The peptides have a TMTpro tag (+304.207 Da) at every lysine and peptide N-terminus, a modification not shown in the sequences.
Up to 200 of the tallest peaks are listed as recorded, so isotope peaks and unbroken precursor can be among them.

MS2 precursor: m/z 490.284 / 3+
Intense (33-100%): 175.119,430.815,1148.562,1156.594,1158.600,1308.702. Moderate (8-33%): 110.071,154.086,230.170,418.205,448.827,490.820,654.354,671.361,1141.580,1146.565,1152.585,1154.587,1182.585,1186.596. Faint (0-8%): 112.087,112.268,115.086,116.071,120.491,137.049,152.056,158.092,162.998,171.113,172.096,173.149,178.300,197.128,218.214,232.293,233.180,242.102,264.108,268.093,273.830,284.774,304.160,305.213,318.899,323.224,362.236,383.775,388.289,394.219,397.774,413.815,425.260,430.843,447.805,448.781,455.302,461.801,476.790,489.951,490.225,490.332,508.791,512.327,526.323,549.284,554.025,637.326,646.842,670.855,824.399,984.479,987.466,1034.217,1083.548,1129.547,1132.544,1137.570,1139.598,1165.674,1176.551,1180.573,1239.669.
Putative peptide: GKQENER, highly likely, 90%
Modified residues: only the fixed ones
Chemical formula: C49[13C]14H107N15[15N]4O20
Monoisotopic mass: 1467.8291 Da
Matched intensity: 13%
Measured neutral mass: 1467.830 Da
Stretches of unproven order: none
Ion assignments:
| m/z | ion |
|---|---|
| 175.119 | y1 |
| 304.160 | y2 |
| 418.205 | y3 |
| 362.236 | b1 |
| 397.774 | b2 2+ |
| 461.801 | b3 2+ |
| 526.323 | b4 2+ |
| 1165.674 | b5 |
| 158.092 | y1-NH3 |
| 112.087 | immonium R-NH3 |
| 305.213 | whole tag |

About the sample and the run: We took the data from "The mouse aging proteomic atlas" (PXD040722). Origin (species): Mus musculus. Sample conditions: strain: C57BL/6J; genotype: wild type; mixed in run: ages 6, 15, 24 and 30 months. Enzymatic digestion was performed using trypsin. Acquisition instrument: Orbitrap Fusion Lumos.